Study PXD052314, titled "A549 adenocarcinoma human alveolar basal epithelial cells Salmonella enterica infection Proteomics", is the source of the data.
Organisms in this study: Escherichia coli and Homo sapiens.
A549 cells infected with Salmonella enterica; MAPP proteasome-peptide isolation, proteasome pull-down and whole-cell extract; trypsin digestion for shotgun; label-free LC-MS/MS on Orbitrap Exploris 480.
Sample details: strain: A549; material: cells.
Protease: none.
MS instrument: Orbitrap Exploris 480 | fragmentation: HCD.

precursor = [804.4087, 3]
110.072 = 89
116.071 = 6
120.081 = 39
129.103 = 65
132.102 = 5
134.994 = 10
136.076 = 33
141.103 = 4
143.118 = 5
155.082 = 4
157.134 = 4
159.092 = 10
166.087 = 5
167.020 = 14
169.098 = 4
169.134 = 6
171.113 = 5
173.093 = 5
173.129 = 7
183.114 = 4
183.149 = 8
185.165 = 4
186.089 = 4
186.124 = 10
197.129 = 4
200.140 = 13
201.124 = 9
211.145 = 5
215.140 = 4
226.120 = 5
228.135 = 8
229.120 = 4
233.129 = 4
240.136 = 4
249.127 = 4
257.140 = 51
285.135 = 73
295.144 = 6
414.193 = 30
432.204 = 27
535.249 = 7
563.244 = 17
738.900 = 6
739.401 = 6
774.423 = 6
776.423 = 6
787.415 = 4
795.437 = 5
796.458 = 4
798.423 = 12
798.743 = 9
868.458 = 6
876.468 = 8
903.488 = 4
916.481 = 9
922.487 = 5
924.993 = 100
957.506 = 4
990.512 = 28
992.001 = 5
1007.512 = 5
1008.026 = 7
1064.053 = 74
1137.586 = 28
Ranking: {"HFFMPGFAPLTSRGSQQYRAL": 0.90}
Theoretical neutral mass: 2410.2005 Da
Precursor mass error: +1.6 ppm
Matched intensity: 71%
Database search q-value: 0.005
Precursor neutral mass: 2410.204 Da
Stretches of unproven order: G6-F7, P9-R13, G14-A20
Marked peaks:
924.99	y17(2+)
110.07	immonium H
1064.05	y19(2+)
285.14	b2
257.14	a2
120.08	immonium F
136.08	immonium Y
414.19	b3-H2O
990.51	y18(2+)
1137.59	y20(2+)
432.20	b3
563.24	b4
916.48	y17-NH3(2+)
798.74	precursor-NH3(3+)
183.15	internal-PL-CO
876.47	y16(2+)
535.25	a4
739.40	y13(2+) M+1
738.90	y13(2+)
295.14	internal-FF
774.42	y14(2+)
132.10	y1
211.15	internal-PL
922.49	y8
197.13	internal-LT-H2O
155.08	internal-PG
141.10	internal-AP-CO
215.14	internal-LT
169.10	internal-AP